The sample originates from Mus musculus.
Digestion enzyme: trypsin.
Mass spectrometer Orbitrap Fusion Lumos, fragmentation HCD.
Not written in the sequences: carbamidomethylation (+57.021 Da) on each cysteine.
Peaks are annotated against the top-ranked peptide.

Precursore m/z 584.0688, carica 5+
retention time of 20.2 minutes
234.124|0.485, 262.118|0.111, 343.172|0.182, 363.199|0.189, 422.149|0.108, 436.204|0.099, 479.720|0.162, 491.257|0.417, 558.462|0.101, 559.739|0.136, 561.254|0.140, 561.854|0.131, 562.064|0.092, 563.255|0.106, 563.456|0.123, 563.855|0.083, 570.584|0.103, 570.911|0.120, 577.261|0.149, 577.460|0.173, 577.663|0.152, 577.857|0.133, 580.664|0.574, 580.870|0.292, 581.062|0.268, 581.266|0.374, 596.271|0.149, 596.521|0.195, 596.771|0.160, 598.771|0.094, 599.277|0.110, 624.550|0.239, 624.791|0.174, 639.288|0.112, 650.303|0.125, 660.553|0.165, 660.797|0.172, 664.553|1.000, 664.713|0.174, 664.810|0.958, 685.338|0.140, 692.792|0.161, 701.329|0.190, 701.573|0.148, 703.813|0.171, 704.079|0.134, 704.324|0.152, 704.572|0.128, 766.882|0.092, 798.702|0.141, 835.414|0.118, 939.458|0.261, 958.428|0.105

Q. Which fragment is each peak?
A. 363.199 = y3 +TSR, 491.257 = y4 +Q, 685.338 = y6 +GH, 343.172 = y6(2+), 436.204 = y8(2+) +GE, 958.428 = y9 +S, 479.720 = y9(2+), 559.739 = y10(2+) +C, 692.792 = y12(2+) +HE, 570.584 = y15(3+) +PLD, 262.118 = b2 +NF, 422.149 = b3 +C, 766.882 = b11(2+), 835.414 = b12(2+) +H, 234.124 = a2, 580.664 = prec-NH3(5+), 580.870 = prec-NH3(5+) isotope

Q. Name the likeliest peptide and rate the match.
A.
1. NFCIK(gg)HRHPLDHECSGEGHQTSR, very high

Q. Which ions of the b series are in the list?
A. b2, b3, b11 and b12.

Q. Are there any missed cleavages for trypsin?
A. Yes, 1: after R7.

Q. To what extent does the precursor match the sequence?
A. That is an error of +0.8 ppm, since the calculated m/z is 584.0683.